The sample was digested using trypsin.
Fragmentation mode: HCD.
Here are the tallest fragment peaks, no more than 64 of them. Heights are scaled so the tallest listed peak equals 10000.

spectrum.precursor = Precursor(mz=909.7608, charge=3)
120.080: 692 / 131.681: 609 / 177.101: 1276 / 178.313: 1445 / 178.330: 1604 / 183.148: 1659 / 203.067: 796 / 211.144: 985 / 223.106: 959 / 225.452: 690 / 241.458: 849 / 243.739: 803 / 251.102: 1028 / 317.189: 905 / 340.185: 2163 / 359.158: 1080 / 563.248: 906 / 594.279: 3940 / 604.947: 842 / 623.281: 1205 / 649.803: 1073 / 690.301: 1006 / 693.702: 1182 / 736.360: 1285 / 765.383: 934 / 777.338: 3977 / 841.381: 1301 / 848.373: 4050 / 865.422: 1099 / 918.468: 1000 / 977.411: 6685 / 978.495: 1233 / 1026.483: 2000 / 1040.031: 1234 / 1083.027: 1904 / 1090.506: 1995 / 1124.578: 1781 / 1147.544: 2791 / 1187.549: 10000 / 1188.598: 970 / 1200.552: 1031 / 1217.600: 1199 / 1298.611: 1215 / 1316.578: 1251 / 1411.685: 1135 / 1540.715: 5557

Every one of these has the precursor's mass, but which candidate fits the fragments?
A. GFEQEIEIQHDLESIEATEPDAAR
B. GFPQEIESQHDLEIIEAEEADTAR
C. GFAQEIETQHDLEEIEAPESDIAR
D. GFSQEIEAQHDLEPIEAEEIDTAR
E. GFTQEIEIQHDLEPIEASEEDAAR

Answer: E

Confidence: 99%
Peak labels:
120.08,imm(F)
177.10,a2
183.15,internal PI-CO
211.14,internal PI
317.19,y3
340.19,internal LEP
359.16,internal TQE
563.25,b5
594.28,y11++
649.80,b11++
690.30,y6
777.34,y7
841.38,y15++
848.37,y8
918.47,b8
977.41,y9
1026.48,y18++
1083.03,y19++
1090.51,y10
1147.54,y20++
1187.55,y11
1298.61,b11
1316.58,y12
1411.69,b12
1540.72,b13